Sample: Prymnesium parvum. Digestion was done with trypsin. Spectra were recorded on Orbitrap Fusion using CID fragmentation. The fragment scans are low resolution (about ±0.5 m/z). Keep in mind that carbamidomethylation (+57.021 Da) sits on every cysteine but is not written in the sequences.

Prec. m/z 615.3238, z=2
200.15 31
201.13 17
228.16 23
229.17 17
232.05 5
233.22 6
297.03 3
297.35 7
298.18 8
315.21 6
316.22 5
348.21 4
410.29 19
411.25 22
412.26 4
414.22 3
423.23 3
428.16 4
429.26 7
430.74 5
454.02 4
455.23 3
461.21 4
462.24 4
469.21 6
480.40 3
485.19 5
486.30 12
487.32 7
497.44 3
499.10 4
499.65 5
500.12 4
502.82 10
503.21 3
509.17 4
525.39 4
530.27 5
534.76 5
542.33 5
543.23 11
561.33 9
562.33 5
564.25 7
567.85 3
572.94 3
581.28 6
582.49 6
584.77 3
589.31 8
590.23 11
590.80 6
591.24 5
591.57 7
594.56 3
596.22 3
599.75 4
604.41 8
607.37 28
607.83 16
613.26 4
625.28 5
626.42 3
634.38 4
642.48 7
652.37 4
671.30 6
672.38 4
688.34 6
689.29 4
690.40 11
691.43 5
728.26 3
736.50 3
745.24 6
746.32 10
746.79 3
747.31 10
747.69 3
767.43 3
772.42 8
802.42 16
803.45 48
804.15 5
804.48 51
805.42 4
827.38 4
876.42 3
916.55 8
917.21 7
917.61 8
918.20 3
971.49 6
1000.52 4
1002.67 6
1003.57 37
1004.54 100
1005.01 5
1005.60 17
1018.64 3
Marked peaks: y2 (232.05), y5 (589.31), y6 (688.34), y8 (802.42), b2 (228.16), b3 (315.21), b4 (428.16), b5 (485.19), b6 (542.33), b3-NH3 (298.18), b4-H2O (410.29), b4-NH3 (411.25), a2 (200.15), b4-NH3 iso1 (412.26)
Peptide call: NISLGGVELDGR, probability 0.99
PTMs: none
Chemical formula: C51H88N16O19
Monoisotopic mass: 1228.6412 Da
Error: -6.6 ppm
Share of listed intensity explained: 18%
Bonds covered: 7 of 11
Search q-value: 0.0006
Observed mass: 1228.633 Da
Stretches of unproven order: N1-I2, E8-D10, G11-R12